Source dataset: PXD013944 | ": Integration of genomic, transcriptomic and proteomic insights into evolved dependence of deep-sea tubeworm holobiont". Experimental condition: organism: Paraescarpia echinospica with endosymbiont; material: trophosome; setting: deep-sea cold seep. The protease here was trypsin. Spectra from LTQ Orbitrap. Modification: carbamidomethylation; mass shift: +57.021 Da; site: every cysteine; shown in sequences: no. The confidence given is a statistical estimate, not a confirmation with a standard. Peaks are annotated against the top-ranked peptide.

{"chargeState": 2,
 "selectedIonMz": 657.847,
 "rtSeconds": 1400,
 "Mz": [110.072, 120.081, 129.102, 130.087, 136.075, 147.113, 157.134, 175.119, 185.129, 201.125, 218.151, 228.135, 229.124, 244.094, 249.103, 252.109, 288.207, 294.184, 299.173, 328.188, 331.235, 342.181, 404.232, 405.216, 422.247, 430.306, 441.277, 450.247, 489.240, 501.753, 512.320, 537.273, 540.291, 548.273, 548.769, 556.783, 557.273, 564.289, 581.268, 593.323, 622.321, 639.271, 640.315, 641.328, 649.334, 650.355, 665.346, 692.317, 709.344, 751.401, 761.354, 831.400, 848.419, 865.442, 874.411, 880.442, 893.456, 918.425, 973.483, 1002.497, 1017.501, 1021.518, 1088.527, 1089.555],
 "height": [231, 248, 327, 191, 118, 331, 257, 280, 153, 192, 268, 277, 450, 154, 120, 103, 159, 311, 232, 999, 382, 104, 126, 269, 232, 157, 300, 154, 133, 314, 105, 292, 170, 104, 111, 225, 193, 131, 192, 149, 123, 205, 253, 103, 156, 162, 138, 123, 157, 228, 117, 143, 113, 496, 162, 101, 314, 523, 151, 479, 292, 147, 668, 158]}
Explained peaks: 147.113 = y1 +K, 294.184 = y2 +F, 422.247 = y3 +Q, 537.273 = y4 +D, 650.355 = y5 +I, 751.401 = y6 +T, 865.442 = y7 +N, 1002.497 = y8 +H, 501.753 = y8++, 622.321 = y10++ +LQ, 185.129 = b2 +AL, 450.247 = b4 +QH, 564.289 = b5 +N, 665.346 = b6 +T, 893.456 = b8 +ID, 1021.518 = b9 +Q, 129.102 = y1-H2O, 130.087 = y1-NH3, 404.232 = y3-H2O, 405.216 = y3-NH3, 848.419 = y7-NH3, 556.783 = y9-H2O++, 557.273 = y9-NH3++, 157.134 = a2, 649.334 = p-NH3++, 110.072 = H immonium, 120.081 = F immonium
Best match: ALQHNTIDQFK
Estimated confidence: 0.99
Calculated monoisotopic mass: 1313.6728 Da; Explained intensity: 43%; Backbone bonds with an ion: 10 of 10; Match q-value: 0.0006; Order not shown by the fragments: none
Another precursor seems to contribute: VQAVSNELNGER/2 at m/z 658.33, with 175.119 = y1, 228.135 = b2, 299.173 = b3, 831.400 = y7, 918.425 = y8, 1017.501 = y9